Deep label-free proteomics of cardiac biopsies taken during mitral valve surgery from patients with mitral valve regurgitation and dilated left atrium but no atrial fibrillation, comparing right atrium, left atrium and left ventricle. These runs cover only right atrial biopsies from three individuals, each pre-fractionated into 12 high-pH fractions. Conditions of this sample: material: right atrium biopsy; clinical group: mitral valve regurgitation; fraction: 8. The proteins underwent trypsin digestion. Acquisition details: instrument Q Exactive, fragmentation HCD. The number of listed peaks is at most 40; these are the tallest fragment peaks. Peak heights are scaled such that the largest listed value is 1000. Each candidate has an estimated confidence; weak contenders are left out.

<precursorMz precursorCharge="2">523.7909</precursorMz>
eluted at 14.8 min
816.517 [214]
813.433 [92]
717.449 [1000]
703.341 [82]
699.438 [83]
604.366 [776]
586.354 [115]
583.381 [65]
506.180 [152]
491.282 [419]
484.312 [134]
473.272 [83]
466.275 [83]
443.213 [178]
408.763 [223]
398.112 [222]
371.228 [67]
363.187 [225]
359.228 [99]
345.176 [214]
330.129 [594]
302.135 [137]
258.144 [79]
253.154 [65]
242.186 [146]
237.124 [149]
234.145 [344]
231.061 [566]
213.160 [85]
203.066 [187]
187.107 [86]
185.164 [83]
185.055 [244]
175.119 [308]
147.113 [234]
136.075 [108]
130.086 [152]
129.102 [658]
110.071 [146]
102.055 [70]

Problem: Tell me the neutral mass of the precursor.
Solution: Take the m/z, subtract 1.00728, multiply what remains by 2, and you get 1045.567 Da.

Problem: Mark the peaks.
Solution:
- Imm-E, 102.06
- y1-H2O, 129.10
- y1-NH3, 130.09
- y1, 147.11
- internal VL-CO, 185.16
- a2, 203.07
- internal VL, 213.16
- b2, 231.06
- y2, 234.15
- internal LK, 242.19
- internal KE, 258.14
- a3, 302.14
- b3, 330.13
- y3-H2O, 345.18
- y6^2, 359.23
- y3, 363.19
- internal LKE, 371.23
- y7^2, 408.76
- b4, 443.21
- y8^2, 466.28
- y4-H2O, 473.27
- internal LLKE, 484.31
- y4, 491.28
- y5-H2O, 586.35
- y5, 604.37
- y6-H2O, 699.44
- y6, 717.45
- b7, 813.43
- y7, 816.52

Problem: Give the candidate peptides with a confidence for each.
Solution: DDVLLKESK
Chance of being right: 99%

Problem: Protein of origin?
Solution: Myomesin-2 (MYOM2, P54296), residues 319 to 327.

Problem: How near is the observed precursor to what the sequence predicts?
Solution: Theoretical m/z = 523.7900, thus error = +1.6 ppm.